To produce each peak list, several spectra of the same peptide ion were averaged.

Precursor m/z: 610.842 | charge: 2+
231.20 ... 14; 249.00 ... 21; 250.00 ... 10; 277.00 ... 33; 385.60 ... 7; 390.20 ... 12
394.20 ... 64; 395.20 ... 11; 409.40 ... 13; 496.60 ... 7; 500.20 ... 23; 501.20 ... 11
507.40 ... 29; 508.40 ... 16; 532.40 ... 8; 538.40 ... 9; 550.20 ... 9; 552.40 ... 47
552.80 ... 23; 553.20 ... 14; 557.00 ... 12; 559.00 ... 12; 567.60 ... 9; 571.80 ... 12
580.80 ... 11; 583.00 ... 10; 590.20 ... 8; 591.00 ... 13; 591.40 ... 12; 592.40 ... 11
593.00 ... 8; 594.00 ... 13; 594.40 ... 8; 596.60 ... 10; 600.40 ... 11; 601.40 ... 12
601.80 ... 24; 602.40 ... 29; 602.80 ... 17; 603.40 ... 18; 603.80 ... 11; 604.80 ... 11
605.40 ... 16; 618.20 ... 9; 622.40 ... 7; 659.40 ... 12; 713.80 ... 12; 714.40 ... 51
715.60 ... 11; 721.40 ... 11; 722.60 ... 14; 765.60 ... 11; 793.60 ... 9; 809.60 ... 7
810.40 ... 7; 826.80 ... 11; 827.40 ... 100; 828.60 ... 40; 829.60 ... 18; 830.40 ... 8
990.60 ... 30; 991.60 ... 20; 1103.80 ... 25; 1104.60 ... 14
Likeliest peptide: VDIGDTLIYLV, 99%
Elemental formula: C57H93N11O18 | Calculated monoisotopic mass: 1219.6700 Da | Cleavages seen: 5 of 10 | Residues whose order the peaks leave open: V1-D5, L10-V11
Ion assignments: b(8) 827.40, y(3) 394.20, b(7) 714.40, b(8) 13C 828.60, b(9) 990.60, y(4) 507.40, parent-H2O(2+) 601.80, b(5) 500.20, b(9) 13C 991.60, y(2) 231.20, b(6) 601.40, y(6) 721.40, y(3) 13C 395.20, b(7) 13C 715.60, b(8)-H2O 809.60

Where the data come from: Organism: Danio rerio. The technique used to fragment the peptides was CID. Fragments were measured at unit resolution, so match them within 0.5 m/z.